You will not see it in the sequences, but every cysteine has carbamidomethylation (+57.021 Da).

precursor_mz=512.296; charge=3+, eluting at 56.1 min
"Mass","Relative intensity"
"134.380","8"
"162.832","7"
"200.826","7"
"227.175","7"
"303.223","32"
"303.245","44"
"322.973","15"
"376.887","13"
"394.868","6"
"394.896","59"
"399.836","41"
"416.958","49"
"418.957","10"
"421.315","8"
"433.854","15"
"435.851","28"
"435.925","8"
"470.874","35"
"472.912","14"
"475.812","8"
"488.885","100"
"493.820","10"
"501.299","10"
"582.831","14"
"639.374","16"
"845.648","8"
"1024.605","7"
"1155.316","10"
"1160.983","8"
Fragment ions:
501.299,y_8^2
582.831,y_9^2
639.374,y_10^2
Interpretation: SGILYPVIVRFDR - highly likely, 90%
PTMs: none
Theoretical neutral mass: 1533.8667 Da
Cleavages seen: 3 of 12
From protein: Photosystem I reaction center subunit IV (psaE, P12975)
Protein positions: 31-43
Neutral mass: 1533.866 Da
Residues whose order the peaks leave open: S1-I3, P6-R13

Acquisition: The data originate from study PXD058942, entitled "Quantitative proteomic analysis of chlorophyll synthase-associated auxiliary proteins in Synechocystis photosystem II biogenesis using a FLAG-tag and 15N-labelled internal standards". The sample under study is from Synechocystis sp. PCC 6803. Proteolysis was carried out with trypsin. Instrument for these spectra: Q Exactive HF.